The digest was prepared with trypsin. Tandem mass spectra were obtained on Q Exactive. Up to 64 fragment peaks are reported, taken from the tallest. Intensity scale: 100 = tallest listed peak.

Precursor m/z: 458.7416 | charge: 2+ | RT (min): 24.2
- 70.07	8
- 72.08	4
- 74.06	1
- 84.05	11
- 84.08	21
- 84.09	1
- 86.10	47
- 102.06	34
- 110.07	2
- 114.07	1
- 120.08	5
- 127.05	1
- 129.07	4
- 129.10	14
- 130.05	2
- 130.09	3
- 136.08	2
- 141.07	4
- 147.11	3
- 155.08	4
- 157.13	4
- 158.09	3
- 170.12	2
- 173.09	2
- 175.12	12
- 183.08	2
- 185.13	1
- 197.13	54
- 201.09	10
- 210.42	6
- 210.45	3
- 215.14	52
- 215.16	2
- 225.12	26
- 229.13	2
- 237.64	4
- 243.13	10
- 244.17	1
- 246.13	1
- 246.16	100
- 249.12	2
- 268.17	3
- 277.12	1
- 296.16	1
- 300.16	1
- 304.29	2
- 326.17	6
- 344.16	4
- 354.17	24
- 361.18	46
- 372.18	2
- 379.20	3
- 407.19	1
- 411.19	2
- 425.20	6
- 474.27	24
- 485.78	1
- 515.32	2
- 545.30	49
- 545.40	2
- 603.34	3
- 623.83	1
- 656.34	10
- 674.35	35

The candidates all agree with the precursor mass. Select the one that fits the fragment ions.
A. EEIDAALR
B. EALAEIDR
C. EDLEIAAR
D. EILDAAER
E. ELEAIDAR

E, namely ELEAIDAR.

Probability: 99%
Ion assignments: [(84.05, "imm. E-H2O"), (86.10, "imm. L/I"), (102.06, "a1"), (157.13, "int AI-CO"), (158.09, "y1-NH3"), (173.09, "int EA-CO"), (175.12, "y1"), (183.08, "int EA-H2O"), (185.13, "int AI"), (201.09, "int EA"), (215.14, "a2"), (225.12, "b2-H2O"), (229.13, "y2-NH3"), (237.64, "y4^2+"), (243.13, "b2"), (246.16, "y2"), (300.16, "int AID"), (344.16, "y3-NH3"), (354.17, "b3-H2O"), (361.18, "y3"), (372.18, "b3"), (425.20, "b4-H2O"), (474.27, "y4"), (545.30, "y5"), (656.34, "y6-H2O"), (674.35, "y6")]